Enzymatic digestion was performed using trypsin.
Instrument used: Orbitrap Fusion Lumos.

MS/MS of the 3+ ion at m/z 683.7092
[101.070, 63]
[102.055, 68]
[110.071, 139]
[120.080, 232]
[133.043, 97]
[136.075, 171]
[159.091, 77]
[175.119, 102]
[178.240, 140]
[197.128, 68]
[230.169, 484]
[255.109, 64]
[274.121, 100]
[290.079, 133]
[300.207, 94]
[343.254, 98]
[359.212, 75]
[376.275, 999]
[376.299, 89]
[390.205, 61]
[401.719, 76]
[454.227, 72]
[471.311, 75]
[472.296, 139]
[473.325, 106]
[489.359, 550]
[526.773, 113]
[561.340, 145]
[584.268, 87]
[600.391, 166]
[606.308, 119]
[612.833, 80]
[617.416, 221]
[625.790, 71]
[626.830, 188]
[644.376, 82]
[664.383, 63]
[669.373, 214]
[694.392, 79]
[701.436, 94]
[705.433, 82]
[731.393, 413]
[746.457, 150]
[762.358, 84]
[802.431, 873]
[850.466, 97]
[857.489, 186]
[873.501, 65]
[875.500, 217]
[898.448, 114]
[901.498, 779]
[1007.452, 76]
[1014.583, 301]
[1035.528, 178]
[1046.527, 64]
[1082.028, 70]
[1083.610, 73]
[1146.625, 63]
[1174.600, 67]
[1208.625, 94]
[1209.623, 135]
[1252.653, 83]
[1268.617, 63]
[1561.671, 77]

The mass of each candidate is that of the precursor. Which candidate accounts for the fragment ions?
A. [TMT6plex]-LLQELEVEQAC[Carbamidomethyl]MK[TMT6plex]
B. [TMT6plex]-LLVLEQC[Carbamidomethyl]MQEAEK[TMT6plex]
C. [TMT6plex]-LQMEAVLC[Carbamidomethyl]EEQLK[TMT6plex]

Answer: C

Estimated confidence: almost certain, 99%
Assigned peaks: 376.275 y1, 489.359 y2, 617.416 y3, 746.457 y4, 875.500 y5, 1035.528 y6, 343.254 b1, 471.311 b2, 731.393 b4, 802.431 b5, 901.498 b6, 1014.583 b7, 600.391 y3-NH3, 857.489 y5-H2O, 873.501 a6, 274.121 internal-LC[Carbamidomethyl], 290.079 internal-C[Carbamidomethyl]E, 101.070 Imm-Q, 102.055 Imm-E, 133.043 Imm-C(cam), 230.169 cleaved tag